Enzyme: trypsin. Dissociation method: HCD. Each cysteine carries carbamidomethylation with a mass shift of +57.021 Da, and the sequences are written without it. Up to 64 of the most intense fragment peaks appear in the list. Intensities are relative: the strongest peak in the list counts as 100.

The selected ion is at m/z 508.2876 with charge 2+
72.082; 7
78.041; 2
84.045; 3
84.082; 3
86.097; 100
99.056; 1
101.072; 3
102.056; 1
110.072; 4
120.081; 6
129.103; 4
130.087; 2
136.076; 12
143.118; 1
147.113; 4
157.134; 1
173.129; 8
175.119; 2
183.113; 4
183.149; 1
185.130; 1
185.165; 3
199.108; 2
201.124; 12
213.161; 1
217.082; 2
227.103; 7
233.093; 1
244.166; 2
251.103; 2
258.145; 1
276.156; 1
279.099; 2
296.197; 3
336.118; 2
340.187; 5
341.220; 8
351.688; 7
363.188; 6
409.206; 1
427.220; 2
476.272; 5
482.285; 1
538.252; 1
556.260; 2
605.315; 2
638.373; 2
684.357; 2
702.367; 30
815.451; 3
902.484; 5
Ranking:
1. ISIPELSEK	99%
Modified residues: none
Theoretical neutral mass: 1014.5597 Da
Matched intensity: 77%
Bond coverage: 8 of 8
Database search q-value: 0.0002
Observed mass: 1014.561 Da
Residues the ladder does not order: none
Annotated peaks: 84.045 (imm. E-H2O), 84.082 (imm. K-NH3), 86.097 (imm. L/I), 102.056 (imm. E), 129.103 (y1-H2O), 130.087 (y1-NH3), 147.113 (y1), 173.129 (a2), 183.113 (b2-H2O), 199.108 (internal PE-CO), 201.124 (b2), 217.082 (internal SE), 227.103 (internal PE), 258.145 (y2-H2O), 276.156 (y2), 296.197 (b3-H2O), 340.187 (internal IPE), 351.688 (y6 2+), 363.188 (y3), 427.220 (internal SIPE), 476.272 (y4), 556.260 (internal PELSE), 605.315 (y5), 684.357 (y6-H2O), 702.367 (y6), 815.451 (y7), 902.484 (y8)